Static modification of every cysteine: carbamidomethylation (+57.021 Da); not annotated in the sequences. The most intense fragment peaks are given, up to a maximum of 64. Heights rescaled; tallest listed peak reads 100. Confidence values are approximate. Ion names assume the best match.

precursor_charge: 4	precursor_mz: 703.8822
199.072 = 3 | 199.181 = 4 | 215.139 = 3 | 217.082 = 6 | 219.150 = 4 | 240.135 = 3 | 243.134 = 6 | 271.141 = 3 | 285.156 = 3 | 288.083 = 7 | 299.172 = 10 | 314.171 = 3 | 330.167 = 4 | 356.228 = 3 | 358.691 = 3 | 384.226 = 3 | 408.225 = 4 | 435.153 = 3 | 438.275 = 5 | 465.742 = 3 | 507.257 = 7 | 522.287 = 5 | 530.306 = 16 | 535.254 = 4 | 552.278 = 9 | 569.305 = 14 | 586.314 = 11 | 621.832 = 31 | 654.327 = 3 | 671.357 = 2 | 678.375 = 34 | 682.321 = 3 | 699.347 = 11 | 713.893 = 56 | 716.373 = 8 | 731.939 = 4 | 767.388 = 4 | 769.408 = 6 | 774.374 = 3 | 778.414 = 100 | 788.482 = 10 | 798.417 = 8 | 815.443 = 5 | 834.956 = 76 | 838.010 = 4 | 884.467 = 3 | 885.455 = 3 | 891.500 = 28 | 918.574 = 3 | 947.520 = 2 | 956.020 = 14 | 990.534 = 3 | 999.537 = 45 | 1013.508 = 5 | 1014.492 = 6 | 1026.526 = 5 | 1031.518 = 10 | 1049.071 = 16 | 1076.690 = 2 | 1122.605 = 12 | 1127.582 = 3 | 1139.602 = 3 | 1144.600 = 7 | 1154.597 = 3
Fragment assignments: 530.306 (y4); 774.374 (y6 +ED); 465.742 (y7++ +R); 522.287 (y8++ +L); 586.314 (y9++ +Q); 621.832 (y10++ +A); 678.375 (y11++ +L); 713.893 (y12++ +A); 778.414 (y13++ +E); 834.956 (y14++ +L); 891.500 (y15++ +L); 956.020 (y16++ +E); 999.537 (y17++ +S); 1049.071 (y18++ +V); 1122.605 (y19++ +F); 299.172 (b3 +NAL); 569.305 (b6 +GNV); 716.373 (b7 +F); 815.443 (b8 +V); 1031.518 (b10 +SE); 1144.600 (b11 +L); 1026.526 (y8-NH3); 1154.597 (y9-NH3); 769.408 (y13-H2O++); 990.534 (y17-H2O++); 552.278 (b6-NH3); 699.347 (b7-NH3); 798.417 (b8-NH3); 884.467 (b9-H2O); 885.455 (b9-NH3); 1013.508 (b10-H2O); 1014.492 (b10-NH3); 1127.582 (b11-NH3); 199.072 (int. SE-H2O); 215.139 (int. EL-CO); 217.082 (int. SE); 243.134 (int. EL); 271.141 (int. GNV); 285.156 (int. LGN); 314.171 (int. LEA); 330.167 (int. SEL); 384.226 (int. LGNV)
Proposed peptides:
* NALGNVFVSELLEALAQLREDQQVR | almost certain, 99%
Mods: none | Precursor mass error: +4.2 ppm | Bonds covered: 16 of 24 | Measured neutral mass: 2811.500 Da | Order not shown by the fragments: N1-L3, G4-V6, E20-D21, Q22-R25

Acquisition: The sample originates from Mus musculus. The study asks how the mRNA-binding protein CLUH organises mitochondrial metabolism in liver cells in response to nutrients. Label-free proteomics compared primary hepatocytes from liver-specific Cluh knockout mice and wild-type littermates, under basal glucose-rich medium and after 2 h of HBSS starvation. Sample details: material: primary hepatocytes; genotype: liver-specific Cluh knockout. Protein cleavage by trypsin. Peptides were fragmented with HCD and the spectra were recorded on Q Exactive.